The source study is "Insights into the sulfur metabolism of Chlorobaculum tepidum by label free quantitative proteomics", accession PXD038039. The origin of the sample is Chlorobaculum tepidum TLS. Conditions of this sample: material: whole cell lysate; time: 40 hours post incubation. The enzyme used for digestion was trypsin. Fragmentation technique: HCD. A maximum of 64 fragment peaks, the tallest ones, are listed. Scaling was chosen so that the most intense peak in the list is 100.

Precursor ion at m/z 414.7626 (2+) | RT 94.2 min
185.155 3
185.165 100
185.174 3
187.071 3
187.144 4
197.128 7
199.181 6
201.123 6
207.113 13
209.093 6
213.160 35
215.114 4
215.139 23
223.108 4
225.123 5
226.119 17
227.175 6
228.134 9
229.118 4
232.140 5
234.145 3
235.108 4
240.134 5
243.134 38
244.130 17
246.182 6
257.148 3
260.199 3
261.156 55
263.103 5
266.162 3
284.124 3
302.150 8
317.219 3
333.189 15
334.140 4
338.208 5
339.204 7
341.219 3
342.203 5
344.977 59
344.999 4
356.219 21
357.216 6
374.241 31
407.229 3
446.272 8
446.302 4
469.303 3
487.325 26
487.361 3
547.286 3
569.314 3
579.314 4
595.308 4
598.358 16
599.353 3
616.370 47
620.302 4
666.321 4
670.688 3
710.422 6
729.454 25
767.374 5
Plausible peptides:
1. VLELLNK (confidence 99%)
PTMs: none
Elemental formula: C38H69N9O11
Calculated mass: 827.5117 Da
Mass error: -1.2 ppm
Matched intensity: 64%
Bond coverage: 5 of 6
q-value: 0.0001
Protein: Ferritin/DPS domain-containing protein (CT1328, Q8KCT3)
Residues: 16-22
Organism: Chlorobaculum tepidum
Neutral mass: 827.511 Da
Order taken from the database: N6-K7
Interpreted peaks: 185.165: a2, 261.156: y2, 616.370: y5, 243.134: internal-LE, 213.160: b2, 374.241: y3, 487.325: y4, 729.454: y6, 215.139: internal-LE-28, 356.219: internal-LEL, 244.130: y2-17, 598.358: y5-18, 228.134: internal-LN, 199.181: internal-LL-28, 357.216: y3-17, 227.175: internal-LL, 342.203: b3, 225.123: internal-LE-18, 338.208: internal-LEL-18, 341.219: internal-LLN, 469.303: internal-LELL